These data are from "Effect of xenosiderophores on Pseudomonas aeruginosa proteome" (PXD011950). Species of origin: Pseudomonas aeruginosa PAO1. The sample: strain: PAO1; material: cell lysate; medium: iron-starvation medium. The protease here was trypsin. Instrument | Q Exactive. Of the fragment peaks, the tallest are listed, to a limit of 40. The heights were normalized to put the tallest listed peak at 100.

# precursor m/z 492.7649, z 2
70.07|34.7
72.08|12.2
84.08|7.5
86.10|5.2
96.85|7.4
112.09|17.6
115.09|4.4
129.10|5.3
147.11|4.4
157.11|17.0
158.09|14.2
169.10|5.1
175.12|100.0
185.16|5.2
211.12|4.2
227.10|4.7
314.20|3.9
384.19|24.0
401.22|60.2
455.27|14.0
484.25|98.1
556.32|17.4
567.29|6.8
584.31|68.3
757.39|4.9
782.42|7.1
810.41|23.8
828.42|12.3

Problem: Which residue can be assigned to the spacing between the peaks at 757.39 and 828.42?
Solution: Between the peaks lies a gap of 71.03, matching alanine (A), for which the residue mass is 71.04.

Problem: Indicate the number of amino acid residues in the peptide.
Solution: 8 residues long.

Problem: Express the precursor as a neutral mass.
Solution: 983.515 Da, calculated as (m/z − 1.00728) × 2.

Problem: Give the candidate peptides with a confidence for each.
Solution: RAVQEPER
Est. probability: 99%

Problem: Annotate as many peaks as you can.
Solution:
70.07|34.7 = Imm-P
72.08|12.2 = Imm-V
84.08|7.5 = unknown
86.10|5.2 = unknown
96.85|7.4 = unknown
112.09|17.6 = Imm-R-NH3
115.09|4.4 = unknown
129.10|5.3 = unknown
147.11|4.4 = unknown
157.11|17.0 = y_1-H2O
158.09|14.2 = y_1-NH3
169.10|5.1 = unknown
175.12|100.0 = y_1
185.16|5.2 = unknown
211.12|4.2 = b_2-NH3
227.10|4.7 = EP internal
314.20|3.9 = unknown
384.19|24.0 = y_3-NH3
401.22|60.2 = y_3
455.27|14.0 = b_4
484.25|98.1 = precursor-NH3^2+
556.32|17.4 = a_5
567.29|6.8 = b_5-NH3
584.31|68.3 = b_5
757.39|4.9 = y_6
782.42|7.1 = a_7
810.41|23.8 = b_7
828.42|12.3 = y_7

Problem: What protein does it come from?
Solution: PvdL (pvdL, Q9I157), residues 18 to 25.

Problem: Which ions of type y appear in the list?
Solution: y1, y3, y6 and y7.

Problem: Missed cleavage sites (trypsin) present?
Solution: 1, namely after R1.

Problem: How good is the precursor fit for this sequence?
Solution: Compared with the calculated m/z (492.7647), the error amounts to +0.4 ppm.